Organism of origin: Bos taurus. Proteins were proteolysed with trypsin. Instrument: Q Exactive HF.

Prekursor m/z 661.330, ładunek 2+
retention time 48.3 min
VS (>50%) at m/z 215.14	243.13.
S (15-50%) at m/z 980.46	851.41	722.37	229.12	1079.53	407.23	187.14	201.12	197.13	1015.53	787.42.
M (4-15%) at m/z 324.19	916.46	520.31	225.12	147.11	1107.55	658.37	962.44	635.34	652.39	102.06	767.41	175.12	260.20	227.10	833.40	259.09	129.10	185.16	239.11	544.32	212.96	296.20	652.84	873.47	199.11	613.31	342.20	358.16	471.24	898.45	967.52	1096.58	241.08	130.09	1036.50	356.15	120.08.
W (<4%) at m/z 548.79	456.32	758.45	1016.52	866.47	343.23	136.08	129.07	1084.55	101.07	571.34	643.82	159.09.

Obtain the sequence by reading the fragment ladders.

The 2+ precursor ion, m/z 661.330, has neutral mass 1320.645 Da.

Starting from water plus a proton (19.018), the y series reads from the C-terminus:
y1 147.11: +128.09 = K
y2 260.20: +113.09 = L/I
y3 407.23: +147.03 = M(+15.99)
y4 520.31: +113.08 = L/I
y5 635.34: +115.03 = D
y6 722.37: +87.03 = S
y7 851.41: +129.04 = E
y8 980.46: +129.05 = E
y9 1079.53: +99.07 = V
The gap from the last y ion to the whole peptide (MH+) is 242.12, which corresponds to a gap that may be E + L/I, or K + N (this step gives no order)

b ladder, starting at 1.007 for a proton, read from the N-terminus:
b2 243.13: +242.12 = a gap that may be E + L/I, or K + N (this step gives no order)
b3 342.20: +99.07 = V
b4 471.24: +129.04 = E

These steps get as far as [242.12 Da]VEESDLM[Oxidation]LK, leaving the gaps open. Mass does not tell L from I, so L stands for either.

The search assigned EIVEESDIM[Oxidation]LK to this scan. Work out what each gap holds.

242.12: EI, 242.127 by calculation
Calculated mass 1320.648 Da; observed 1320.645 Da.

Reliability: almost certain, 99%
Fragment assignments:
mz,ion
102.06,a1
129.10,y1-H2O
130.09,y1-NH3
147.11,y1
201.12,int(VE-CO)
215.14,a2
225.12,b2-H2O
229.12,int(VE)
241.08,int(EE-H2O)
243.13,b2
259.09,int(EE)
260.20,y2
324.19,b3-H2O
342.20,b3
343.23,y3-CH4SO
358.16,int(VEE)
407.23,y3
456.32,y4-CH4SO
471.24,b4
520.31,y4
635.34,y5
658.37,y6-CH4SO
722.37,y6
787.42,y7-CH4SO
833.40,y7-H2O
851.41,y7
916.46,y8-CH4SO
962.44,y8-H2O
980.46,y8
1015.53,y9-CH4SO
1079.53,y9